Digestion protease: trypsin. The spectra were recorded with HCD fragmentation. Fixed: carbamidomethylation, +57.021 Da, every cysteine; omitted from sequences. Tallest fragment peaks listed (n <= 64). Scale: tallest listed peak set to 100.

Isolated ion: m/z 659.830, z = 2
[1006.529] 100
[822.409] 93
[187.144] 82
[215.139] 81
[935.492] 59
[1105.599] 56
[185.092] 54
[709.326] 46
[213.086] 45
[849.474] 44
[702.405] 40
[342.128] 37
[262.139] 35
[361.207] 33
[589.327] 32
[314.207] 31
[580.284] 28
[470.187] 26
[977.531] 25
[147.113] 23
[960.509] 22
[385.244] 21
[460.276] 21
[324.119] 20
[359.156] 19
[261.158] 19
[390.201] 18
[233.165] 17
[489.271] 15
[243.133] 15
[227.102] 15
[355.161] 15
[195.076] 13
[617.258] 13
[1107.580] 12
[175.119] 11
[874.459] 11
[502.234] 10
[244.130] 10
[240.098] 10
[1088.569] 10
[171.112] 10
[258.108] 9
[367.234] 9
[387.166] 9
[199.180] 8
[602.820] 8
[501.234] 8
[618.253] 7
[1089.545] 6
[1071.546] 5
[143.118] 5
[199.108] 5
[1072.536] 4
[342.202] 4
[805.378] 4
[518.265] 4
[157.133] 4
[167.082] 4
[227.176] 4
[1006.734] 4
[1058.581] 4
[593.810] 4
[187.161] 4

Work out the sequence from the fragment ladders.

For the precursor at m/z 659.830 in charge state 2+, the neutral mass is 1317.645 Da.

We read the y series from the C-terminus, starting from water plus a proton (19.018):
y1 147.113: +128.095 = K
y2 262.139: +115.026 = a gap consistent with D
y3 361.207: +99.068 = V
y4 460.276: +99.069 = V
y5 589.327: +129.051 = E
y6 702.405: +113.078 = L/I
y7 849.474: +147.069 = F
y8 977.531: +128.057 = Q
What is left from the last y ion to MH+: 341.12 = a stretch that the mass alone does not identify

From a start of one proton (1.007), the b ions read from the N-terminal end:
b2 213.086: +212.079 = tentatively D + P, order unknown
b3 342.128: +129.042 = E
b4 470.187: +128.059 = Q
b5 617.258: +147.071 = F

Together the steps give [212.079 Da]EQFLEVV[115.026 Da]K, with each open stretch written as its mass. L stands for leucine or isoleucine, which have the same mass.

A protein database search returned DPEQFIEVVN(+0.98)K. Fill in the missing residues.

212.079 = DP (calculated 212.080)
115.026 = N(+0.98) (calculated 115.027)
Total: 1317.645 Da calculated, 1317.645 Da from the precursor.

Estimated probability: 99%
Annotation:
147.113: y1
262.139: y2
361.207: y3
460.276: y4
589.327: y5
702.405: y6
849.474: y7
977.531: y8
489.271: y8²⁺
213.086: b2
342.128: b3
470.187: b4
617.258: b5
244.130: y2-H2O
960.509: y8-NH3
1088.569: y9-H2O
1089.545: y9-NH3
593.810: y10-NH3²⁺
195.076: b2-H2O
324.119: b3-H2O
185.092: a2
342.202: internal IEV
355.161: internal PEQ
390.201: internal FIE